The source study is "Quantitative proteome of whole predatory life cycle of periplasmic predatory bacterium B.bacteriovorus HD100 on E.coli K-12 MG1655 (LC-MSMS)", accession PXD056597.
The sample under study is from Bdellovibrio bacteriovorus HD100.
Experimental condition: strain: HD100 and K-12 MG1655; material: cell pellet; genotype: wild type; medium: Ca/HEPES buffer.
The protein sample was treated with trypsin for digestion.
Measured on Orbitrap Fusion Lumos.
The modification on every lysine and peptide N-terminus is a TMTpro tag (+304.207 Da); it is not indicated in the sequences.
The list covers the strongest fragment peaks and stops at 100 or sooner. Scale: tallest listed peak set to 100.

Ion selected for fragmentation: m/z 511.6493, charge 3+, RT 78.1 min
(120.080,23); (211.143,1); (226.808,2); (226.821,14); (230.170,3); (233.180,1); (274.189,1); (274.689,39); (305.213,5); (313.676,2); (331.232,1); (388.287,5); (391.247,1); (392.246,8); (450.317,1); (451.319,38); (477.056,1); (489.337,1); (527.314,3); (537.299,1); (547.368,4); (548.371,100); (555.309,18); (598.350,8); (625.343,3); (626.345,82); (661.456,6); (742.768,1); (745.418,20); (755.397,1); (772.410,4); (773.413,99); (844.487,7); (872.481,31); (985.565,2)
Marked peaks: {"y1": 451.319, "y2": 548.371, "y2²⁺": 274.689, "y3": 661.456, "y3²⁺": 331.232, "b1": 392.246, "b2": 555.309, "b3": 626.345, "b4": 773.413, "b5": 872.481, "b6": 985.565, "b2-H2O": 537.299, "b4-H2O": 755.397, "a2": 527.314, "a3": 598.350, "a4": 745.418, "a5": 844.487, "int(LP)": 211.143, "Imm-F": 120.080, "intact tag": 305.213}
Interpretation: SYAFVLPK [very high, 99%]
Modified residues: only the fixed ones
Molecular formula: C62[13C]14H119N11[15N]4O17
Calculated monoisotopic mass: 1531.9259 Da
Explained intensity: 92%
Bonds covered: 7 of 7
Neutral mass: 1531.926 Da
Residues whose order the peaks leave open: none